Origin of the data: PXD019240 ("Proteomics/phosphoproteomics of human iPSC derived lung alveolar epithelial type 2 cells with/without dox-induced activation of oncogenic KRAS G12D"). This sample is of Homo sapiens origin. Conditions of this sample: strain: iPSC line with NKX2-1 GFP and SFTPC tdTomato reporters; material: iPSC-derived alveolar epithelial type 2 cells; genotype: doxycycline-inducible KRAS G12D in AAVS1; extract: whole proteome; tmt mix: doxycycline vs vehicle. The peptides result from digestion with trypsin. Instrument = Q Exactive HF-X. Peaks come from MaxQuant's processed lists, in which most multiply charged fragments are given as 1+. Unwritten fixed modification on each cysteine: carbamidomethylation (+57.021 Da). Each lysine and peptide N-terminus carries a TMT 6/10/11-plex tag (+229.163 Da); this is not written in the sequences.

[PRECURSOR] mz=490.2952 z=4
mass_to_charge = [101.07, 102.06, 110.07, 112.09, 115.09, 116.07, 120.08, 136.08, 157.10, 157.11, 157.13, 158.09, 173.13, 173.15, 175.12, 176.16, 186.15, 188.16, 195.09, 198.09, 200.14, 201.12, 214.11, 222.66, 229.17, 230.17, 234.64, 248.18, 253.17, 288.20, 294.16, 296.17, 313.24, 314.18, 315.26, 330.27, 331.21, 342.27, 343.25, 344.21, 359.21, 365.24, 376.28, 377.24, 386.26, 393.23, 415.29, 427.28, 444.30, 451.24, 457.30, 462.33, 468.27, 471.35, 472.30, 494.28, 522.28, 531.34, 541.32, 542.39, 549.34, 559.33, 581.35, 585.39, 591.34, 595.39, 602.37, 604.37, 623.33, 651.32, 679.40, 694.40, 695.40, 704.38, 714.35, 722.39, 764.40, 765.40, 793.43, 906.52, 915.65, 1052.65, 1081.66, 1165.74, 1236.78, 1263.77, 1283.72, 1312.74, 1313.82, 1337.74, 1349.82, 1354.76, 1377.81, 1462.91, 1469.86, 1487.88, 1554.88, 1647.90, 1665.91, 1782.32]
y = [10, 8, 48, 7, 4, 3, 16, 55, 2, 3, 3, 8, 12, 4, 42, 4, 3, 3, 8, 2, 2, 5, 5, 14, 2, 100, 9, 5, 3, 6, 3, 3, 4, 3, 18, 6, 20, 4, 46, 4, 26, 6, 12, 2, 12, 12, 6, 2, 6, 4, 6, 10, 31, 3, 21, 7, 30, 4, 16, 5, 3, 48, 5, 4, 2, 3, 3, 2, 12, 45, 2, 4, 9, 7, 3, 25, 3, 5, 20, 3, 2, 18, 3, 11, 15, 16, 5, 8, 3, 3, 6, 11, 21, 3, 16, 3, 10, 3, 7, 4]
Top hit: EISYAIKNIHGVR
Probability: 99%
Alternatives: nothing close
PTMs: only the fixed ones | Molecular formula: C83[13C]8H150N22[15N]2O23 | Precursor mass error: +0.1 ppm | Share of listed intensity explained: 61% | Bond coverage: 11 of 12 | Protein: Dynamin-2 (DNM2, P50570) | Position in protein: 387-399 | Organism: Homo sapiens | Neutral mass: 1957.152 Da
Fragment assignments: 102.06: Imm-E, 110.07: Imm-H, 112.09: Imm-R-NH3, 136.08: Imm-Y, 157.10: int. GV, 157.11: y1-H2O+, 158.09: y1-NH3+, 173.13: int. IS-CO, 175.12: y1+, 195.09: int. HG, 201.12: int. IS, 230.17: tag ion, 234.64: y4++, 294.16: int. HGV, 314.18: y3-NH3+, 331.21: y3+, 359.21: b1+, 444.30: a2+, 451.24: y4-NH3+, 468.27: y4+, 471.35: int. IK, 472.30: b2+, 531.34: a3+, 541.32: b3-H2O+, 542.39: int. AIK, 559.33: b3+, 581.35: y5+, 585.39: int. IKN, 694.40: a4+, 695.40: y6+, 704.38: b4-H2O+, 722.39: b4+, 793.43: b5+, 906.52: b6+, 1052.65: y7+, 1165.74: y8+, 1236.78: y9+, 1263.77: b7+, 1349.82: a8+, 1377.81: b8+, 1469.86: y11-NH3+